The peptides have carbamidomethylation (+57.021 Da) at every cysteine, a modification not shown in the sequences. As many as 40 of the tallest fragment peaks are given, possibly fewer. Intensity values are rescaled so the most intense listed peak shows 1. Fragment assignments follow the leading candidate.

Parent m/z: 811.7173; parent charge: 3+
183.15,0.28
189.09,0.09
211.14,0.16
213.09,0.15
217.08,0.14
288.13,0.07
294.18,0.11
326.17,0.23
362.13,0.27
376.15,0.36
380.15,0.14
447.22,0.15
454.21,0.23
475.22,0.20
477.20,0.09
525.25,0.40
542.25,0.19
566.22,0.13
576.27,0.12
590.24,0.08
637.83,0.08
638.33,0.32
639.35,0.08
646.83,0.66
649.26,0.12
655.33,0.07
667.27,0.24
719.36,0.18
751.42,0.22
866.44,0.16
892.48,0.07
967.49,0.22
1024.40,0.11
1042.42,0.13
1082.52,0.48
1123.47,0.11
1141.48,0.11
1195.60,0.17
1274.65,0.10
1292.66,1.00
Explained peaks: {"183.15": "internal PL-CO", "189.09": "a2", "211.14": "internal PL", "213.09": "internal PD", "217.08": "b2", "288.13": "internal WT", "294.18": "y2", "326.17": "internal PLD", "362.13": "b3-H2O", "376.15": "internal PDY", "380.15": "b3", "454.21": "y3", "475.22": "internal PDYV", "477.20": "internal TPDY", "525.25": "y4", "542.25": "internal PLDTD", "566.22": "b4", "637.83": "y11-H2O 2+", "638.33": "y5", "646.83": "y11 2+", "649.26": "b5-H2O", "655.33": "internal PLDTDL", "667.27": "b5", "751.42": "y6", "866.44": "y7", "967.49": "y8", "1024.40": "b8-H2O", "1042.42": "b8", "1082.52": "y9", "1123.47": "b9-H2O", "1141.48": "b9", "1195.60": "y10", "1274.65": "y11-H2O", "1292.66": "y11"}
Ranking:
  DTYWTPDYVPLDTDLLACFK	high
Mods: only the fixed ones
Chemical formula: C113H161N23O35S
Calculated mass: 2432.1246 Da
Explained intensity: 92%
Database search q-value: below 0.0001
Residues the ladder does not order: D1-T2, P6-Y8, F19-K20

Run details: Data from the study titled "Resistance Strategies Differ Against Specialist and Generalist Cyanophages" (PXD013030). Sample details: organism: Synechococcus; treatment: cyanophage infection. Enzyme: trypsin. These are HCD spectra acquired on Q Exactive.